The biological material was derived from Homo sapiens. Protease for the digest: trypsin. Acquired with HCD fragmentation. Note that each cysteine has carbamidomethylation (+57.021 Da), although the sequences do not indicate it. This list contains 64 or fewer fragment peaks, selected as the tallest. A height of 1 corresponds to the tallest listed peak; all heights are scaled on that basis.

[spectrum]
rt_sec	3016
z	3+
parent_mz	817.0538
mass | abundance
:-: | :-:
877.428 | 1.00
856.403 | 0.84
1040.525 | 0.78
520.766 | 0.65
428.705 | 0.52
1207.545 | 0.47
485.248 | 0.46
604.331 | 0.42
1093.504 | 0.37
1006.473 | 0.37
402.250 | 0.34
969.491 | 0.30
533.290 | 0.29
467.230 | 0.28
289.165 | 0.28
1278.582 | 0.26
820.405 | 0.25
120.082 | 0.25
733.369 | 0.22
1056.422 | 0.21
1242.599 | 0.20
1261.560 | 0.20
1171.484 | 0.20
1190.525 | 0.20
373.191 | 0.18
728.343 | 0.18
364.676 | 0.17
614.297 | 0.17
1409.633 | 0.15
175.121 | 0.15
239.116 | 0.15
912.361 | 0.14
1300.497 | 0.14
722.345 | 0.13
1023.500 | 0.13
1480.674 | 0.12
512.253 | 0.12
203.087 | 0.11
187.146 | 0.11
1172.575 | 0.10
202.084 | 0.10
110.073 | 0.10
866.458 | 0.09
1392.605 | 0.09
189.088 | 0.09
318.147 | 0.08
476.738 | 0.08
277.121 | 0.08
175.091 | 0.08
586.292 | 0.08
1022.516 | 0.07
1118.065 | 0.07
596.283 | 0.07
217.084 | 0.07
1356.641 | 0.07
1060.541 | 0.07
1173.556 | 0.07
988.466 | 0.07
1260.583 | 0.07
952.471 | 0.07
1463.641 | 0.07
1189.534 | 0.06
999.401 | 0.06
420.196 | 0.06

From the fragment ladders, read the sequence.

Precursor at m/z 817.0538 and 3+, hence neutral mass 2448.140 Da.

y ladder from the C-terminus, baseline water + proton = 19.018:
y1 175.121: +156.103 = R
y2 289.165: +114.044 = N
y3 402.250: +113.085 = L/I
y4 533.290: +131.040 = M
y5 604.331: +71.041 = A
y6 733.369: +129.038 = E
y7 820.405: +87.036 = S
y8 877.428: +57.023 = G
y9 1006.473: +129.045 = E
y10 1093.504: +87.031 = S
y11 1207.545: +114.041 = N
y12 1278.582: +71.037 = A
y13 1409.633: +131.051 = M
y14 1480.674: +71.041 = A
Gap from the last y ion to MH+: 968.47 = a gap, not read here

From the N-terminus, the b series, with one proton (1.007) as its origin:
b2 239.116: +238.109 = a gap consistent with H + T
b4 467.230: +228.114 = a gap consistent with D + L/I, or E + V
b5 614.297: +147.067 = F
b6 728.343: +114.046 = N
b7 856.403: +128.060 = Q
b8 969.491: +113.088 = L/I
b9 1040.525: +71.034 = A
b11 1242.599: +202.074 = a gap consistent with A + M, or D + S
b12 1356.641: +114.042 = N

Together the steps give [238.109 Da][228.114 Da]FNQLAMANSEGSEAMLNR, with each open stretch written as its mass. L is written for L/I.

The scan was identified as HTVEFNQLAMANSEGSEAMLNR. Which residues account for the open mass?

238.109 = HT (calculated 238.107)
228.114 = VE (calculated 228.111)
Calculated mass 2448.116 Da; observed 2448.140 Da.

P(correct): 0.99
Peak labels:
| m/z | ion |
|---|---|
| 110.073 | imm H |
| 120.082 | imm F |
| 175.091 | AM-CO internal |
| 175.121 | y1+ |
| 189.088 | SE-CO internal |
| 202.084 | NS internal |
| 203.087 | AM internal |
| 217.084 | SE internal |
| 239.116 | b2+ |
| 277.121 | EF internal |
| 289.165 | y2+ |
| 364.676 | b6++ |
| 402.250 | y3+ |
| 420.196 | b7-NH3++ |
| 428.705 | b7++ |
| 467.230 | b4+ |
| 476.738 | b8-NH3++ |
| 485.248 | b8++ |
| 512.253 | b9-NH3++ |
| 520.766 | b9++ |
| 533.290 | y4+ |
| 586.292 | b10++ |
| 596.283 | b5-H2O+ |
| 604.331 | y5+ |
| 614.297 | b5+ |
| 722.345 | b13++ |
| 728.343 | b6+ |
| 733.369 | y6+ |
| 820.405 | y7+ |
| 856.403 | b7+ |
| 877.428 | y8+ |
| 969.491 | b8+ |
| 988.466 | y9-H2O+ |
| 1006.473 | y9+ |
| 1022.516 | b9-H2O+ |
| 1023.500 | b9-NH3+ |
| 1040.525 | b9+ |
| 1093.504 | y10+ |
| 1189.534 | y11-H2O+ |
| 1190.525 | y11-NH3+ |
| 1207.545 | y11+ |
| 1242.599 | b11+ |
| 1260.583 | y12-H2O+ |
| 1261.560 | y12-NH3+ |
| 1278.582 | y12+ |
| 1356.641 | b12+ |
| 1392.605 | y13-NH3+ |
| 1409.633 | y13+ |
| 1463.641 | y14-NH3+ |
| 1480.674 | y14+ |